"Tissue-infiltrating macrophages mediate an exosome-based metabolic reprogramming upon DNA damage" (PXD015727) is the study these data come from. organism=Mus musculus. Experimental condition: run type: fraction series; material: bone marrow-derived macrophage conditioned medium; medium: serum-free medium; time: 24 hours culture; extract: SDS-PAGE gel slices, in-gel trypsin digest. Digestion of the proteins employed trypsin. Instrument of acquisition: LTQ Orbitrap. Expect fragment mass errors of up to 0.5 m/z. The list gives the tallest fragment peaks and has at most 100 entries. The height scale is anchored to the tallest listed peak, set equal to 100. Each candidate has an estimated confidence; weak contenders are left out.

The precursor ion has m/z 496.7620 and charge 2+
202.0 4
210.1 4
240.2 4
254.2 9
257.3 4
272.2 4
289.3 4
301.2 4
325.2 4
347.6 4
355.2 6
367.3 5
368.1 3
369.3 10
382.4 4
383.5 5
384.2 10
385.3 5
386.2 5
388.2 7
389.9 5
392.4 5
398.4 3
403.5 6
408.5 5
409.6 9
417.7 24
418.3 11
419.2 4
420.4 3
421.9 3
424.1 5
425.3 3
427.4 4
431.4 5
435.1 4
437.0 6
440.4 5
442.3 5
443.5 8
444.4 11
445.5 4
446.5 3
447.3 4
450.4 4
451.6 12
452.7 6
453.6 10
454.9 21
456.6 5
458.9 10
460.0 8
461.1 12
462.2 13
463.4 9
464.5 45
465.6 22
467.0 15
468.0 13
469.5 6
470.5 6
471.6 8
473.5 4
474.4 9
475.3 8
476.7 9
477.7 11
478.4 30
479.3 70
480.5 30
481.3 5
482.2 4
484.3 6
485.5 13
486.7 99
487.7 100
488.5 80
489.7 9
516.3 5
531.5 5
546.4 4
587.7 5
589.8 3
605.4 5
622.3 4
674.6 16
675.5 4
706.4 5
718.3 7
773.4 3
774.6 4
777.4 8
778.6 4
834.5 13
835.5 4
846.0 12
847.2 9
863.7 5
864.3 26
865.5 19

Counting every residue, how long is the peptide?
It has 9 residues.

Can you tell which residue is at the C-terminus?
K (lysine).

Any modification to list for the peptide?
Yes, list carbamidomethylation on C3.

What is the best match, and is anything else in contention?
SAC(cam)SAIQKK 85%

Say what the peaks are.
301.2 b3-H2O; 388.2 b4-H2O; 453.6 y8++; 487.7 parent-H2O++; 516.3 y4; 674.6 y6; 675.5 y6 iso1; 718.3 b7; 834.5 y7; 835.5 y7 iso1

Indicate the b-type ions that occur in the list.
b7.

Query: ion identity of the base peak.
The peak at m/z 487.7 is assigned to parent-H2O++, which represents the whole peptide after loss of water.

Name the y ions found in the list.
y4, y6, y7 and y8.

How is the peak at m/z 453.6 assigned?
m/z 453.6 corresponds to y8++, i.e. the last 8 residues (ACSAIQKK), charge 2+.